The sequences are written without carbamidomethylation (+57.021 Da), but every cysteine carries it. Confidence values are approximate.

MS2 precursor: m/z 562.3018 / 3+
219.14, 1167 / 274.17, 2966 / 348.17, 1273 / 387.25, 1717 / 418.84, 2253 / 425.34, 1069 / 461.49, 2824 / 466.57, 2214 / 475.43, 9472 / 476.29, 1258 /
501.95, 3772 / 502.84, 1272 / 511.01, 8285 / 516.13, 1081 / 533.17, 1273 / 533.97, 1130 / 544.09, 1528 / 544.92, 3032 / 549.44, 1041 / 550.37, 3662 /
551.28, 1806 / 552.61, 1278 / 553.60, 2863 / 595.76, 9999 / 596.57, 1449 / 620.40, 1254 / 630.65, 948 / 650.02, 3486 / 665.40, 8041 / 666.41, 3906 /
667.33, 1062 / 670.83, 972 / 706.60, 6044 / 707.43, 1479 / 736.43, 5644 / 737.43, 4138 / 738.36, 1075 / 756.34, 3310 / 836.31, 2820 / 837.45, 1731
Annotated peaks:
- 274.17: y2 +VR
- 387.25: y3 +L
- 550.37: y4 +Y
- 665.40: y5 +D
- 736.43: y6 +A
- 425.34: y7^2 +L
- 620.40: b6
- 836.31: b8 +TD
- 418.84: b8^2
- 475.43: b9^2 +L
- 511.01: b10^2 +A
- 650.02: b12^2 +DY
- 706.60: b13^2 +L
- 756.34: b14^2 +V
- 501.95: b10-18^2
- 551.28: y4 13C
- 666.41: y5 13C
- 837.45: b8 13C
First choice: RGFSTATDLADYLVR (confidence 0.99)
Chemical formula: C74H117N21O24
Mass error: +15.1 ppm
Intensity explained: 62%
Bonds covered: 8 of 14
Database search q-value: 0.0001

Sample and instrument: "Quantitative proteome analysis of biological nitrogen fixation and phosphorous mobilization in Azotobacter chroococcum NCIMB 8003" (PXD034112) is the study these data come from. Sample conditions: organism: Azotobacter chroococcum; strain: NCIMB 8003; material: cells. Enzymatic digestion was performed using trypsin. Instrument = Orbitrap Fusion; fragmentation = CID. The fragment scans are low resolution (about ±0.5 m/z).